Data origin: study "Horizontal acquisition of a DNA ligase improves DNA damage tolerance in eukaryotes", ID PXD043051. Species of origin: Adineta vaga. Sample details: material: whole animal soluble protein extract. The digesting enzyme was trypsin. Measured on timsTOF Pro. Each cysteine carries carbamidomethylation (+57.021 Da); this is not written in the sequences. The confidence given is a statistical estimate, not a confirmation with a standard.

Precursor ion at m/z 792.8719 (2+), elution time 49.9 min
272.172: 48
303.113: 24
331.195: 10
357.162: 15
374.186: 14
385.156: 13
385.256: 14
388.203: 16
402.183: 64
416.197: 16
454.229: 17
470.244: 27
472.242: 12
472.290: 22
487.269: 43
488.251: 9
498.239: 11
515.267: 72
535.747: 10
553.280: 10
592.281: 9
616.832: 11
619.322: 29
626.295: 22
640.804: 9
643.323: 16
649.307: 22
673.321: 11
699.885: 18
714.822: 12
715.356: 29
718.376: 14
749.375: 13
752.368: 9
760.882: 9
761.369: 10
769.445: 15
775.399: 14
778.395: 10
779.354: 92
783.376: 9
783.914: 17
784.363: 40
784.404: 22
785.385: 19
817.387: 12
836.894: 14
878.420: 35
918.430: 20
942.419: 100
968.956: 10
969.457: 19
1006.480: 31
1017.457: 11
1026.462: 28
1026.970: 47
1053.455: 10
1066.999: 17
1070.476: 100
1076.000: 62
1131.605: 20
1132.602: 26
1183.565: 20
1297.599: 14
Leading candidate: VGMNLQYCM[+15.9949]SLPR - likely, 70% or VGMNIQYCM[+15.9949]SLPR - long shot, 30%
Leucine and isoleucine cannot be told apart here.
Observed mass: 1583.729 Da
Labelled peaks, assuming the first: [(272.172, "y2"), (303.113, "int(GMN)"), (374.186, "a4"), (385.156, "b4-17"), (385.256, "y3"), (402.183, "b4"), (416.197, "int(GMNL)"), (472.290, "y4"), (487.269, "a5"), (498.239, "b5-17"), (515.267, "b5"), (535.747, "y8^2"), (592.281, "y9^2"), (619.322, "y5"), (626.295, "b6-17"), (643.323, "b6"), (649.307, "y10^2"), (714.822, "y11^2"), (715.356, "y6-64"), (779.354, "y6"), (784.363, "p-17^2"), (878.420, "y7-64"), (942.419, "y7"), (1006.480, "y8-64"), (1053.455, "y8-17"), (1070.476, "y8"), (1183.565, "y9"), (1297.599, "y10")]